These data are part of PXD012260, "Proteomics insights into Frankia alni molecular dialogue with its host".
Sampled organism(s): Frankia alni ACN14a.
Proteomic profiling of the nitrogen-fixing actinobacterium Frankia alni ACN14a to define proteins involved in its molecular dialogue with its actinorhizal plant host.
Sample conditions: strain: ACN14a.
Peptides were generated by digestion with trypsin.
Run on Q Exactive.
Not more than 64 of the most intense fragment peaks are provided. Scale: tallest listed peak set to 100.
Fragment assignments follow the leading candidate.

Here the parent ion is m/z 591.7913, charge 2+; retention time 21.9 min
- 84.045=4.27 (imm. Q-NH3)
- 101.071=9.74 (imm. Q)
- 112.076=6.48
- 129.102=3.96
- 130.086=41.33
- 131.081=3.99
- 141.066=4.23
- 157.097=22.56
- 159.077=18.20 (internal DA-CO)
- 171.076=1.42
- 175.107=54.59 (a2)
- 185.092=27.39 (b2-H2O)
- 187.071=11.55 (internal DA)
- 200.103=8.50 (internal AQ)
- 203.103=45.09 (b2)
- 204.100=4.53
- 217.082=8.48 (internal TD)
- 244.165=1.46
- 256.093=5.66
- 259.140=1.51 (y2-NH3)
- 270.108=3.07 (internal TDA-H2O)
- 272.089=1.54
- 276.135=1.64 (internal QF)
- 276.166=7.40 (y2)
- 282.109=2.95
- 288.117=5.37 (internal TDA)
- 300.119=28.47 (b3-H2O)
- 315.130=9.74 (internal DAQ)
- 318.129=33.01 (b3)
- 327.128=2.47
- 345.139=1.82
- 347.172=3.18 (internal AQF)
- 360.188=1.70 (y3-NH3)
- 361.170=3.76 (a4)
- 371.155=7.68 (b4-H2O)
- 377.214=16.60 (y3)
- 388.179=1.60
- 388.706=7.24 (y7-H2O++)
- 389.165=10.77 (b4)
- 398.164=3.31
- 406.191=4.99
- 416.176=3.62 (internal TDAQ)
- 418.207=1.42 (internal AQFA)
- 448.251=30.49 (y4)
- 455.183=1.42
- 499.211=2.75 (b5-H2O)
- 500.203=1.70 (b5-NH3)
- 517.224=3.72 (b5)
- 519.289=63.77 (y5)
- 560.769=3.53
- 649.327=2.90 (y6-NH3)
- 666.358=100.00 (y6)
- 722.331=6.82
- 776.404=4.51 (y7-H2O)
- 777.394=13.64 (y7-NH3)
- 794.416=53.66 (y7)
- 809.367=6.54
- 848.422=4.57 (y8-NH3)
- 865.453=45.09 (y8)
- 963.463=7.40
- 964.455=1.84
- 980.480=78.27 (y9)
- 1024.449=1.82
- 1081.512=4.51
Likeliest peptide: TTDAQFAATTR [99%]
Modified residues: none
Molecular formula: C49H79N15O19
Theoretical neutral mass: 1181.5677 Da
Error: +0.3 ppm
Intensity explained: 83%
Bonds covered: 8 of 10
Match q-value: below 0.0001
Taxon: Frankia alni